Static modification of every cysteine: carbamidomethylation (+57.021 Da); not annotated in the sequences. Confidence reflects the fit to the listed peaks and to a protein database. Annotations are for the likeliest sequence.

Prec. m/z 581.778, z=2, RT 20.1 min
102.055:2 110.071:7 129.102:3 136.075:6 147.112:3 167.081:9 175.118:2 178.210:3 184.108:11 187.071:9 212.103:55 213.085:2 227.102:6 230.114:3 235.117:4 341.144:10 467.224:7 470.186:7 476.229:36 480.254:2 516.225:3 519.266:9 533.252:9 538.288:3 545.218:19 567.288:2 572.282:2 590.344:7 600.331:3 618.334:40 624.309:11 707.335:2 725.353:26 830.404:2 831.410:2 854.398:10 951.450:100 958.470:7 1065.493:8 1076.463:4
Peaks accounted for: y1+ (175.12), y4+ (480.25), y5+ (567.29), y6+ (624.31), y7+ (725.35), y8+ (854.40), y9+ (951.45), y9++ (476.23), y10+ (1065.49), y10++ (533.25), b2+ (212.10), y9-H2O++ (467.22), a2+ (184.11), internal-PE (227.10), internal-NPE (341.14), imm E (102.06)
Plausible peptides:
- PNPETGSFGTR (99%)
Elemental formula: C49H75N15O18 | Monoisotopic mass: 1161.5415 Da | Explained intensity: 65% | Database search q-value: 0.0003 | Measured neutral mass: 1161.541 Da | Cleavage: one end was not made by the enzyme | Residues the ladder does not order: F8-T10

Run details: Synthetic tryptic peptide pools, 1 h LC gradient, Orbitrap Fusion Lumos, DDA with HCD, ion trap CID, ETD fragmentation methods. The sample: run type: standard; material: synthetic tryptic peptide pool. Fragmentation was done with HCD. These are synthetic peptides, not a digest.